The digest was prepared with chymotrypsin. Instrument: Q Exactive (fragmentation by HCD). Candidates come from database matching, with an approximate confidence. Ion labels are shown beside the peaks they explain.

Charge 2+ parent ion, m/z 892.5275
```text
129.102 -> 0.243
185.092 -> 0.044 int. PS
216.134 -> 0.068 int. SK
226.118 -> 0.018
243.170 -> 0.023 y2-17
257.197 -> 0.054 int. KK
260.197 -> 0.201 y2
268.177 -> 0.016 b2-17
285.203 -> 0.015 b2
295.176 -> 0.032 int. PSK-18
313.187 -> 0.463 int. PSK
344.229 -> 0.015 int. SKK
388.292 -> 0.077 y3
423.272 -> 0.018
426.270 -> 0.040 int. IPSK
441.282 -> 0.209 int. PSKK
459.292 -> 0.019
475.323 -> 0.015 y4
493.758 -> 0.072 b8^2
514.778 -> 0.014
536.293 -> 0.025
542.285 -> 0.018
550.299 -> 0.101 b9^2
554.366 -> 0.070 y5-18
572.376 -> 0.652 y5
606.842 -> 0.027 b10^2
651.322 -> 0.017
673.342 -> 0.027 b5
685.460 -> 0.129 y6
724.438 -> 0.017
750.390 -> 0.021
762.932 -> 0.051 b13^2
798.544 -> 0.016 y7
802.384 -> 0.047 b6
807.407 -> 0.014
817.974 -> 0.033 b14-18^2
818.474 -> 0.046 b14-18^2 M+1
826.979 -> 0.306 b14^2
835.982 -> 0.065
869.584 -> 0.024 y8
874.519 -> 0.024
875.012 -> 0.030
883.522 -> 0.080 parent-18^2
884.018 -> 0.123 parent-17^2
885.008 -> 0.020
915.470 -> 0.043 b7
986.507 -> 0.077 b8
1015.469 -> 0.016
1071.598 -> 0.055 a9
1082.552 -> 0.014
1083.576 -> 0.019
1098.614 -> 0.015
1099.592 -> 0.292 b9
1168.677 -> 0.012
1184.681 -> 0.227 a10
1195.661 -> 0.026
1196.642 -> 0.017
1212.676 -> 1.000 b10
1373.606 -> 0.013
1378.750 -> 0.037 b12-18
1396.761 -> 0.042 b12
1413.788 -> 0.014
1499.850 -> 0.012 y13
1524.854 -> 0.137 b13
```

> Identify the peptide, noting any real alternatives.
KRVC[+57.0215]EEIAIIPSKKL (prob. 0.99)